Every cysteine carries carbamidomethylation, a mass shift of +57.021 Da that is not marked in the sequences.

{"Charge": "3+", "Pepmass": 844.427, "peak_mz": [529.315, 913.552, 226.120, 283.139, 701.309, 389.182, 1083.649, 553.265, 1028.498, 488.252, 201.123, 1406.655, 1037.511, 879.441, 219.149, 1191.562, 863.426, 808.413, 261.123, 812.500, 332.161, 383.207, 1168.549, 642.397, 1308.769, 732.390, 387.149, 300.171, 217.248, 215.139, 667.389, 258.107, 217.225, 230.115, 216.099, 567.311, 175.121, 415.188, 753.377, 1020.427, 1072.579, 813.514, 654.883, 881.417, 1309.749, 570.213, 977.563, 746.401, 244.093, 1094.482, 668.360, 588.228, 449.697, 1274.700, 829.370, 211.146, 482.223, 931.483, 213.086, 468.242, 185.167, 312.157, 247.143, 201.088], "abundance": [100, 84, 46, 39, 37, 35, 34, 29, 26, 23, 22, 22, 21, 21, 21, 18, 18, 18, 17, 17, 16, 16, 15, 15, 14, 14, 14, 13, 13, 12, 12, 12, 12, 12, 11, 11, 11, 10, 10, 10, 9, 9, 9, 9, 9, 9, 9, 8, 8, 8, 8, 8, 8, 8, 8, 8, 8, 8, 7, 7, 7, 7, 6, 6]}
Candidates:
#1 LWYCDLNEEPQGITGLLPWVK - highly likely
PTMs: only the fixed ones; Calculated monoisotopic mass: 2530.2566 Da; Bonds covered: 7 of 20; Source protein: Prolyl endopeptidase isoform X1 (prep, A0AC58I311); Protein positions: 260-280; Protein's organism: Danio rerio; Neutral mass: 2530.259 Da; Order not shown by the fragments: L1-W2, Y3-E9, P10-Q11, G12-I13, G15-L16, P18-K21
Ion assignments:
| m/z | ion |
|---|---|
| 283.139 | int PQG |
| 300.171 | b2 |
| 383.207 | int PWV |
| 529.315 | y4 |
| 642.397 | y5 |
| 654.883 | y12(2+) |
| 812.500 | y7 |
| 913.552 | y8 |
| 1083.649 | y10 |
| 1308.769 | y12 |

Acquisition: The sample was prepared from Danio rerio. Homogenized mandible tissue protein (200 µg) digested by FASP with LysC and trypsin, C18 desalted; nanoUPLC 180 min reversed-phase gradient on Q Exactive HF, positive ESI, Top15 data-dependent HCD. Conditions of this sample: material: regenerating mandible tissue. Cleaved with trypsin. The instrument was Q Exactive HF. Charge deconvolution was applied to those fragments whose charge was readable.